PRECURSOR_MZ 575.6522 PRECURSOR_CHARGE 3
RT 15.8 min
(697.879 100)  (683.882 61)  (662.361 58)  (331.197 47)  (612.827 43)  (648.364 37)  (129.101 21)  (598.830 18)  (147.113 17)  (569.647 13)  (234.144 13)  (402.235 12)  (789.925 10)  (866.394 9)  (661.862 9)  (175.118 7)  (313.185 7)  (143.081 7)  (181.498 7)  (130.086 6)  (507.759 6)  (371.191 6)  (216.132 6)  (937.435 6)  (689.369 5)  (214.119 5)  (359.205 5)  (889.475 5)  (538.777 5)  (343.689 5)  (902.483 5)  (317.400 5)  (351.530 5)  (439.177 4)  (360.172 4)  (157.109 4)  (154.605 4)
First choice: RGSTQRPGSSPLVAPSK
Probability correct: 0.90
Molecular formula: C72H125N25O24
Theoretical neutral mass: 1723.9329 Da
Error: +1.1 ppm
Explained intensity: 63%
Bonds covered: 7 of 16
Taxon: Toxoplasma gondii
Observed mass: 1723.935 Da
Peak annotations:
(697.879 100)(b14(2+))  (683.882 61)(n/a)  (662.361 58)(b13(2+))  (331.197 47)(y3)  (612.827 43)(b12(2+))  (648.364 37)(n/a)  (129.101 21)(y1-H2O)  (598.830 18)(n/a)  (147.113 17)(y1)  (569.647 13)(p-H2O(3+))  (234.144 13)(y2)  (402.235 12)(y4)  (789.925 10)(b16(2+))  (866.394 9)(n/a)  (661.862 9)(n/a)  (175.118 7)(n/a)  (313.185 7)(y3-H2O)  (143.081 7)(n/a)  (181.498 7)(n/a)  (130.086 6)(y1-NH3)  (507.759 6)(b10(2+))  (371.191 6)(n/a)  (216.132 6)(y2-H2O)  (937.435 6)(n/a)  (689.369 5)(b14-NH3(2+))  (214.119 5)(n/a)  (359.205 5)(n/a)  (889.475 5)(n/a)  (538.777 5)(n/a)  (343.689 5)(b6(2+))  (902.483 5)(n/a)  (317.400 5)(n/a)  (351.530 5)(n/a)  (439.177 4)(n/a)  (360.172 4)(n/a)  (157.109 4)(n/a)  (154.605 4)(n/a)

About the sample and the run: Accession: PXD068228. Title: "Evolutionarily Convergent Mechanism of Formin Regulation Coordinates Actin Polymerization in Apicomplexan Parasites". The sample was sourced from Toxoplasma gondii ME49. Experimental condition: strain: ME49; extract: in-gel tryptic digest. Protein cleavage by trypsin. Instrument for these spectra: Orbitrap Eclipse.